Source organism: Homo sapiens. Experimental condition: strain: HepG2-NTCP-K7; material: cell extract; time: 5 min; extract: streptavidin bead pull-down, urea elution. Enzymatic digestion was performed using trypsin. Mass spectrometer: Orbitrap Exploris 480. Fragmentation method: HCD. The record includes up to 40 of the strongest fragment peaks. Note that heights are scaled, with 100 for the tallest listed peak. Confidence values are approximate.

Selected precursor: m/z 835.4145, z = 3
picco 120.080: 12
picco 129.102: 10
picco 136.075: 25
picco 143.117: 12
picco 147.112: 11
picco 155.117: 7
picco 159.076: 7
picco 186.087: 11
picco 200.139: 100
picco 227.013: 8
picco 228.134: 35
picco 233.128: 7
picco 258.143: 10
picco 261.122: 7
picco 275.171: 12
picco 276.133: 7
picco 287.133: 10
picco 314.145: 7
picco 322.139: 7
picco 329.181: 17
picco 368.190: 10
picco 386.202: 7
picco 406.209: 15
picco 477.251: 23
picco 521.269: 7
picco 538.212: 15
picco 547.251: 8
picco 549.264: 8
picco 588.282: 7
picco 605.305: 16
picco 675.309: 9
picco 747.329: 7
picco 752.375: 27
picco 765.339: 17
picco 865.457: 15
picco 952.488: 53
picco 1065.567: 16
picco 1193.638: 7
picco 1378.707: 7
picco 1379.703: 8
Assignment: [Carbamidomethyl]-AVTGYTDPYTGQQISLFQAMQK
Match confidence: low, 40%
Alternatives: -
Precursor neutral mass: 2503.222 Da
Interpreted peaks:
  120.080 imm F
  129.102 y1-H2O
  136.075 imm Y
  147.112 y1
  159.076 internal TG
  186.087 internal GQ
  200.139 a2
  228.134 b2
  233.128 internal PY-CO
  258.143 y2-NH3
  261.122 internal PY
  275.171 y2
  276.133 internal FQ
  287.133 internal TGQ
  314.145 internal GQQ
  322.139 internal TGY
  329.181 b3
  368.190 b4-H2O
  386.202 b4
  406.209 y3
  477.251 y4
  521.269 a5
  547.251 internal PYTGQ
  549.264 b5
  588.282 y5-NH3
  605.305 y5
  675.309 internal PYTGQQ
  747.329 b7-H2O
  752.375 y6
  765.339 b7
  865.457 y7
  952.488 y8
  1065.567 y9
  1193.638 y10
  1378.707 y12
  1379.703 y12+i